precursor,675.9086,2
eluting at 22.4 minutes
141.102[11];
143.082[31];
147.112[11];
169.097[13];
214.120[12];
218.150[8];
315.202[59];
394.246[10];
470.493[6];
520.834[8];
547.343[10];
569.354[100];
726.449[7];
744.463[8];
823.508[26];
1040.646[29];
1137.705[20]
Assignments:
* 147.11 = y1
* 218.15 = y2
* 315.20 = y3
* 744.46 = y7
* 1040.65 = y10
* 520.83 = y10^2+
* 1137.71 = y11
* 569.35 = y11^2+
* 143.08 = b2
* 214.12 = b3
* 726.45 = y7-H2O
* 141.10 = internal-AP-CO
* 169.10 = internal-AP
* 394.25 = internal-PPAK
Likeliest peptide: AAAPPAKKTVTPAK (very high)
PTMs: none
Calculated mass: 1349.8031 Da
Share of listed intensity explained: 89%
Bond coverage: 7 of 13
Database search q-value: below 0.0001
Measured neutral mass: 1349.803 Da

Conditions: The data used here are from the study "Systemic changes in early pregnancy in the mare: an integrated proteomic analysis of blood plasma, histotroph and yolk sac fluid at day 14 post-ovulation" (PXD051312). Sample origin: Equus caballus. The digestion used trypsin. The method of fragmentation was HCD.